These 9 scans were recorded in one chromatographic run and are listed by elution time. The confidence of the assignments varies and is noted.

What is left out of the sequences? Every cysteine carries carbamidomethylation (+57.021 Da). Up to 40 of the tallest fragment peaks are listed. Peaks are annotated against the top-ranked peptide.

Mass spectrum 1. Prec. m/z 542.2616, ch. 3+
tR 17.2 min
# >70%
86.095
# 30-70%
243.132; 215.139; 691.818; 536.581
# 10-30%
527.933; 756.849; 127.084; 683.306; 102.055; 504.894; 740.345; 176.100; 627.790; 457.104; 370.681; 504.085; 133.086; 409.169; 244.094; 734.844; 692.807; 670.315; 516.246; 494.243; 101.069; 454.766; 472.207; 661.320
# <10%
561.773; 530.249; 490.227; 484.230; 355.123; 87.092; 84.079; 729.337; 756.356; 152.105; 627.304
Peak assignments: 86.10: L/I immonium, 243.13: b2, 215.14: a2, 691.82: y11^2, 536.58: prec-17^3, 683.31: y11-17^2, 102.06: E immonium, 740.35: y6, 370.68: y6^2, 244.09: EN internal, 472.21: y4-17, 561.77: y9-17^2, 756.36: y12^2, 627.30: y10^2
Call: LEENVEK(carb)HNDQAR - 30%

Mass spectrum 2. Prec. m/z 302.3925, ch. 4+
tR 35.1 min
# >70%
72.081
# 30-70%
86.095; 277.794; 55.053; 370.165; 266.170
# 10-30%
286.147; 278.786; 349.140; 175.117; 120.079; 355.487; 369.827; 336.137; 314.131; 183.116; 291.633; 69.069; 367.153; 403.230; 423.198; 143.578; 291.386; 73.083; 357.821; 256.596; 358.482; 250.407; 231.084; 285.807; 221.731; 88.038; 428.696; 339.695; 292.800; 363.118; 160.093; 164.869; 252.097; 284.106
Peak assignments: nothing assigned
Call: no reliable match

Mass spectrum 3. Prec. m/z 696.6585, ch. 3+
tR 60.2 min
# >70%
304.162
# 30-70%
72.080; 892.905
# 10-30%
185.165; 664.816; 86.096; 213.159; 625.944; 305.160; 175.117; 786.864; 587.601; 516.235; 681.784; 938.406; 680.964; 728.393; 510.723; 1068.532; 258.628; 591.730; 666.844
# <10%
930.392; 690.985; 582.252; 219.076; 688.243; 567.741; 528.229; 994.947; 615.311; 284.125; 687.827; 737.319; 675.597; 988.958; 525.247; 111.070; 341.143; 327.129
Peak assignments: 304.16: y2, 72.08: V immonium, 185.17: a2, 86.10: L/I immonium, 213.16: b2, 175.12: y1, 516.24: y4, 938.41: y18^2, 728.39: y6, 1068.53: y10, 258.63: y4^2, 690.99: prec-17^3, 994.95: y19^2, 615.31: y5, 284.13: GPE internal, 341.14: GGPE internal, 327.13: DGGP internal
Call: VLDGSGQPIDGGPEIVPDER, carrying a calcium ion in place of two protons (+37.947 Da) at an undetermined site - 40%

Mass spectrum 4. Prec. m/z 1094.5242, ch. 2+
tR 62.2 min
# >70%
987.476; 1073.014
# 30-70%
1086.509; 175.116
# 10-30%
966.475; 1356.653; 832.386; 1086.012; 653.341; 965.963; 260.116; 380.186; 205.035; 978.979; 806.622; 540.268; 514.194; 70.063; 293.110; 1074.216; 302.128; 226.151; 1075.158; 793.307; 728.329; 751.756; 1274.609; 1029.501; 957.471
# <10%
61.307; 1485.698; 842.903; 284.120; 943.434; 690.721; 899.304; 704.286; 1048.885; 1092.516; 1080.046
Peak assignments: 987.48: y16^2, 1086.51: prec-17^2 13C, 175.12: y1, 1356.65: y11, 832.39: b7, 1086.01: prec-17^2, 653.34: y5, 978.98: y16-17^2, 540.27: b5, 70.06: P immonium, 1485.70: y12, 284.12: PAD internal
Call: VDPK(carb)GYEPADKEYFMTVR - 30%

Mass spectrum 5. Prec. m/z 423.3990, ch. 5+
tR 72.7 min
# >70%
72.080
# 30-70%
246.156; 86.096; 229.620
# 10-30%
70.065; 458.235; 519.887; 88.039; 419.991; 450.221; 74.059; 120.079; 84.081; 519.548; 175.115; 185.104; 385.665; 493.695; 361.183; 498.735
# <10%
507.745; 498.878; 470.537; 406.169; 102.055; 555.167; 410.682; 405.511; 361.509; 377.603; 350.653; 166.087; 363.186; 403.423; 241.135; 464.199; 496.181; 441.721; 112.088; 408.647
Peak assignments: 72.08: V immonium, 246.16: y2, 86.10: L/I immonium, 229.62: y4^2, 70.07: P immonium, 458.24: y4, 519.89: b12^3 13C, 88.04: D immonium, 419.99: prec-17^5, 450.22: b7^2, 74.06: T immonium, 120.08: F immonium, 84.08: K-17 immonium, 519.55: b12^3, 493.70: y8^2, 361.18: y3, 498.74: b8-18^2, 507.75: b8^2, 102.06: E immonium, 112.09: R-17 immonium
Call: KRPDWTDDLDFEVPDAR plus a potassium ion in place of a proton (+37.956 Da), site not determined - 40%

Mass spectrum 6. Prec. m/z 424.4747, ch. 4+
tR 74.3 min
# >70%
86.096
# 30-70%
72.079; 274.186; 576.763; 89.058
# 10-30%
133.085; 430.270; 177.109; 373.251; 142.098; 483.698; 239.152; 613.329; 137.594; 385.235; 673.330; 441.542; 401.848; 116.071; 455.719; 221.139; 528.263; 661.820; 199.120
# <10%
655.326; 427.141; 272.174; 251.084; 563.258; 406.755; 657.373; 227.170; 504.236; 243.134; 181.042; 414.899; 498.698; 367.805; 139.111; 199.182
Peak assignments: 86.10: L/I immonium, 72.08: V immonium, 274.19: y2, 430.27: y4, 373.25: y3, 504.24: y9-17^2, 199.18: a2
Call: LLTETIAEENLGVVR with a potassium ion in place of a proton (+37.956 Da) (unlocalised) - 35%

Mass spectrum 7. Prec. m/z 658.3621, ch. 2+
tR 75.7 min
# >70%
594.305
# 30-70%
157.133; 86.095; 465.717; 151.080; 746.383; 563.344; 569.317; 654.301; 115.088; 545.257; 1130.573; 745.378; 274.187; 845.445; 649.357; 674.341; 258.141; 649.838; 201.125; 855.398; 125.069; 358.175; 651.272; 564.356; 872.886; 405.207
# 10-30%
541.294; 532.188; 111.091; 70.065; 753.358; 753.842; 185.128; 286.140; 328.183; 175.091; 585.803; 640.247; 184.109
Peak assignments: 157.13: a2, 86.10: L/I immonium, 746.38: y7 13C, 745.38: y7, 274.19: y2, 674.34: y6, 185.13: b2
Call: AIGDLVADGLDVR selected as M+2 - 75%

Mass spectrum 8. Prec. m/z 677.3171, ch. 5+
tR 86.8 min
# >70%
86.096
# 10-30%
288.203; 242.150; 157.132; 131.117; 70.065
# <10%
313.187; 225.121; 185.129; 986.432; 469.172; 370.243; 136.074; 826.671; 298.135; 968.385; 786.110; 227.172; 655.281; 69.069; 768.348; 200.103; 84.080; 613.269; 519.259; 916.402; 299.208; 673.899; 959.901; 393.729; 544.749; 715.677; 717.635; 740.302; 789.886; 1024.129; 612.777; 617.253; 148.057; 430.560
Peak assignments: 86.10: L/I immonium, 288.20: y2, 242.15: b2, 157.13: AL-28 internal, 70.07: P immonium, 313.19: b3, 225.12: b2-17, 185.13: AL internal, 986.43: y28^3, 136.07: Y immonium, 968.39: y17^2, 200.10: QA internal, 1024.13: y29^3, 612.78: y10^2
Call: IQALGGVPHASMATLSDAATVEAEDEDVYDIR and a calcium ion in place of two protons (+37.947 Da), position not fixed by the fragments - 40%

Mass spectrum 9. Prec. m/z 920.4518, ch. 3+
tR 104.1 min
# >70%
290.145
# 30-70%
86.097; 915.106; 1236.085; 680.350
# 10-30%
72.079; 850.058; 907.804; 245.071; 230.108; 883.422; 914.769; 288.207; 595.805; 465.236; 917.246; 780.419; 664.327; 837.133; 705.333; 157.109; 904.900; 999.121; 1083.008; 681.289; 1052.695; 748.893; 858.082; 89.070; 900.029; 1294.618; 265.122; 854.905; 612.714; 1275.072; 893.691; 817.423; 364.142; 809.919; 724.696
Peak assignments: nothing assigned
Call: unknown

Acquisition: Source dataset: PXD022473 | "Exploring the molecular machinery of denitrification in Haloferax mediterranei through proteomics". Species: Haloferax mediterranei ATCC 33500. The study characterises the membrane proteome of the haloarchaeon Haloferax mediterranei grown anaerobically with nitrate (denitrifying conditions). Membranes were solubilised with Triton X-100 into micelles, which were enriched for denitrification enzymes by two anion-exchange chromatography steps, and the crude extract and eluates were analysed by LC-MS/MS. Sample conditions: strain: R-4 (ATCC 33500); material: membrane fraction (detergent micelles); genotype: wild type; treatment: anaerobic with 50 mM nitrate (denitrifying); time: 6 days anaerobic incubation; medium: 20% salt water with 0.5% yeast extract; extract: Triton X-100 solubilised membrane proteins; method: reversed-phase peptide LC, positive ESI QTOF, Auto MS/MS. The protease used was trypsin. The data were collected using CID fragmentation.